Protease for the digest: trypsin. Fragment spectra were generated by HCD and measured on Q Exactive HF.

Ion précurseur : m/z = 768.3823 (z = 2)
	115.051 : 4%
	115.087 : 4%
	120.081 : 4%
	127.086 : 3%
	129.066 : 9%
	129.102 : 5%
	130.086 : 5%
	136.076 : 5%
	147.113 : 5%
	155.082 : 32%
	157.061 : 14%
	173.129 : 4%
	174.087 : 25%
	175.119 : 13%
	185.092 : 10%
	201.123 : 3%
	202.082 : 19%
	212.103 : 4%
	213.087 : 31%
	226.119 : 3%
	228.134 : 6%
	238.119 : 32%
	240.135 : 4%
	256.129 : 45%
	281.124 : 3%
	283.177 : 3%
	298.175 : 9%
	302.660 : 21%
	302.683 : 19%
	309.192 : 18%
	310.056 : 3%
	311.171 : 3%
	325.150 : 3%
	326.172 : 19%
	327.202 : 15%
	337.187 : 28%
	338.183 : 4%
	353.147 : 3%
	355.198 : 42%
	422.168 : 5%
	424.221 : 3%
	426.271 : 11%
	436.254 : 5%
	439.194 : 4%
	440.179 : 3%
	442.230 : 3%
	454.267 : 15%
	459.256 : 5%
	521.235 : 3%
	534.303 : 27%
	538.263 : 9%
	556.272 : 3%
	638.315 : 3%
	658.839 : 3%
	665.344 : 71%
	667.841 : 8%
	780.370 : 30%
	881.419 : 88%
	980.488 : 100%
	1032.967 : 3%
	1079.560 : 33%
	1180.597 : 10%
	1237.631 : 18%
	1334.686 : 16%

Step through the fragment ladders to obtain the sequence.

Precursor m/z 768.3823, charge 2+, neutral mass 1534.750 Da.

y series, reading in from the C-terminus, initial value water plus a proton (19.018):
y1 175.119: +156.101 = R
y2 338.183: +163.064 = Y
y4 534.303: +196.120 = a mass that would fit P + V
y5 665.344: +131.041 = M
y6 780.370: +115.026 = D
y7 881.419: +101.049 = T
y8 980.488: +99.069 = V
y9 1079.560: +99.072 = V
y10 1180.597: +101.037 = T
y11 1237.631: +57.034 = G
y12 1334.686: +97.055 = P
Mass difference, last y ion to MH+: 201.07 = a mass that would fit N + S

b ions read from the N-terminal end; the starting point is a proton (1.007):
b2 202.082: +201.075 = a mass that would fit N + S
b? 556.272: +354.190 = a gap of unknown composition

Together the steps give <201.075>PGTVVTDM<196.120>YR, with each open stretch written as its mass.

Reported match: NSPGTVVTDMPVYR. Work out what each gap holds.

Gap 201.075 -> NS (201.075)
Gap 196.120 -> PV (196.121)
Total: 1534.745 Da calculated, 1534.750 Da from the precursor.

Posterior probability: 0.99
Marked peaks: y1 175.119, y2 338.183, y4 534.303, y5 665.344, y6 780.370, y7 881.419, y8 980.488, y9 1079.560, y10 1180.597, y11 1237.631, y12 1334.686, y12²⁺ 667.841, b2 202.082, b6 556.272, y12-H2O²⁺ 658.839, b3-H2O 281.124, b5-H2O 439.194, b5-NH3 440.179, b6-H2O 538.263, b7-NH3 638.315, a2 174.087, internal-PG-CO 127.086, internal-PG 155.082, internal-TV-CO 173.129, internal-SP 185.092, internal-TV 201.123, internal-PGT-H2O 238.119, internal-PGT 256.129, internal-PGTV 355.198, internal-PGTVV 454.267, immonium Y 136.076